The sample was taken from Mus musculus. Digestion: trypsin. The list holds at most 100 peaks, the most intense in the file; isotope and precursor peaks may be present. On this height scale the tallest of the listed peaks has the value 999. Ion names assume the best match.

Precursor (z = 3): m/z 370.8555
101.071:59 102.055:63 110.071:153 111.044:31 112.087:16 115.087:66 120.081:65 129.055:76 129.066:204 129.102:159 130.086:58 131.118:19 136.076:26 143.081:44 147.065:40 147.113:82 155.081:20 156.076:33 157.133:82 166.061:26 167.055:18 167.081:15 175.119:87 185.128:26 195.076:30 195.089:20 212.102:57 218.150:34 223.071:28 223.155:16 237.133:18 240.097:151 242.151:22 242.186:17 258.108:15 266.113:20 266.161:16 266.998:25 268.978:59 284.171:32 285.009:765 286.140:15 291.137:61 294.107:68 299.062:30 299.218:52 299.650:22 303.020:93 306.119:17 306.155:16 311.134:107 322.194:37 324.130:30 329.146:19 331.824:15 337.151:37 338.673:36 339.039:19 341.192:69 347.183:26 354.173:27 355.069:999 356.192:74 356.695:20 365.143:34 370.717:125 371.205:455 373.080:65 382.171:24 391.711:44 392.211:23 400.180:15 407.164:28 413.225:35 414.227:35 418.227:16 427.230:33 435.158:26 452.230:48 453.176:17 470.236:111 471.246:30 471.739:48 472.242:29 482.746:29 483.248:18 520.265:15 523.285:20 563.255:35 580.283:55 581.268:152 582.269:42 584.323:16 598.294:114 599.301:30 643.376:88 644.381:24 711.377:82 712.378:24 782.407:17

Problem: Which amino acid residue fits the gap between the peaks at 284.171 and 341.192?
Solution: The residue matching the gap of 57.021 is glycine (G), residue mass 57.021.

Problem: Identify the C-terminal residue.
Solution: K, lysine.

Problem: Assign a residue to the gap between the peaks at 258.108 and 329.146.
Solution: Gap 71.038: alanine (A), residue mass 71.037.

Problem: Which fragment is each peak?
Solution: 101.071 is immonium Q | 102.055 is a1 | 110.071 is immonium H | 129.102 is y1-H2O | 130.086 is y1-NH3 | 147.113 is y1 | 240.097 is b2-H2O | 258.108 is b2 | 266.161 is y2-H2O | 284.171 is y2 | 291.137 is y5-NH3²⁺ | 299.650 is y5²⁺ | 306.119 is EGH-H2O internal | 311.134 is b3-H2O | 324.130 is EGH internal | 329.146 is b3 | 341.192 is y3 | 347.183 is y6-H2O²⁺ | 356.192 is y6²⁺ | 356.695 is y6²⁺ isotope | 382.171 is b4-H2O | 391.711 is y7²⁺ | 392.211 is y7²⁺ isotope | 400.180 is b4 | 418.227 is y8-H2O²⁺ | 427.230 is y8²⁺ | 470.236 is y4 | 482.746 is y9-NH3²⁺ | 483.248 is y9-NH3²⁺ isotope | 580.283 is y5-H2O | 581.268 is y5-NH3 | 582.269 is y5-NH3 isotope | 598.294 is y5 | 599.301 is y5 isotope | 711.377 is y6 | 712.378 is y6 isotope | 782.407 is y7

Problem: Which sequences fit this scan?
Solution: EQAALQEGHK (confident)

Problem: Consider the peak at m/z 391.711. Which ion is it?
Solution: That's y7²⁺ at m/z 391.711, in other words the last 7 residues (ALQEGHK), charge 2+.

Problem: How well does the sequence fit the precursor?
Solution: Calc. m/z 370.8561, error -1.7 ppm.

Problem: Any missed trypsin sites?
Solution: No site was missed.

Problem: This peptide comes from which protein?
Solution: Large neutral amino acids transporter small subunit 4 (Slc43a2, Q8CGA3), residues 284 to 293.